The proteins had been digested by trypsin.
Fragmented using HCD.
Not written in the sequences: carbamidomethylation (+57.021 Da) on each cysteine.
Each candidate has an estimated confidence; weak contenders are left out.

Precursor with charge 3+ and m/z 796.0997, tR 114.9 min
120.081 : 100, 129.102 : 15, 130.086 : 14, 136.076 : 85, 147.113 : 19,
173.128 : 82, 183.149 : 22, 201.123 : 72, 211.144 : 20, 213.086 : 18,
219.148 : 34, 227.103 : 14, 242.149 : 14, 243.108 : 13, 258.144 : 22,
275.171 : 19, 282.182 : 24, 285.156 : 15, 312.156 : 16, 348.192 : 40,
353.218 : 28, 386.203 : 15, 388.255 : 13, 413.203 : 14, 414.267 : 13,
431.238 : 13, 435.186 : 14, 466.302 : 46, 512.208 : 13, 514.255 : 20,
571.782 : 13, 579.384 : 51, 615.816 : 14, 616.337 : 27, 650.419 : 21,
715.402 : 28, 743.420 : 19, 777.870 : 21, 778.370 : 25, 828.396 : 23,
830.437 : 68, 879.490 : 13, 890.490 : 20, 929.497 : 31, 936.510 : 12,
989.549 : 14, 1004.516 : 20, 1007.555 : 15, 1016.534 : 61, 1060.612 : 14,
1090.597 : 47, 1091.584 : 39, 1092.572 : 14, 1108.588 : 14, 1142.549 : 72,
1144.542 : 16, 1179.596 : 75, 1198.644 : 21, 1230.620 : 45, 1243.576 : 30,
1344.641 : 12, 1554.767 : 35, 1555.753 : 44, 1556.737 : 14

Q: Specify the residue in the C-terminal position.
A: Residue: lysine (K).

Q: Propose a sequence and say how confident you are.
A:
1. PLAALLANDGATVYSVDVNNIQK | 90%

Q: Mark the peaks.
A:
129.102 → y1-H2O
130.086 → y1-NH3
136.076 → imm Y
147.113 → y1
173.128 → TV-CO internal
183.149 → a2
201.123 → TV internal
211.144 → b2
242.149 → IQ internal
258.144 → y2-NH3
275.171 → y2
282.182 → b3
353.218 → b4
388.255 → y3
466.302 → b5
579.384 → b6
616.337 → y5
650.419 → b7
715.402 → y6
830.437 → y7
879.490 → b9
929.497 → y8
936.510 → b10
989.549 → b11-H2O
1007.555 → b11
1016.534 → y9
1090.597 → b12-H2O
1091.584 → b12-NH3
1108.588 → b12
1179.596 → y10

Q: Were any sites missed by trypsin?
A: Zero.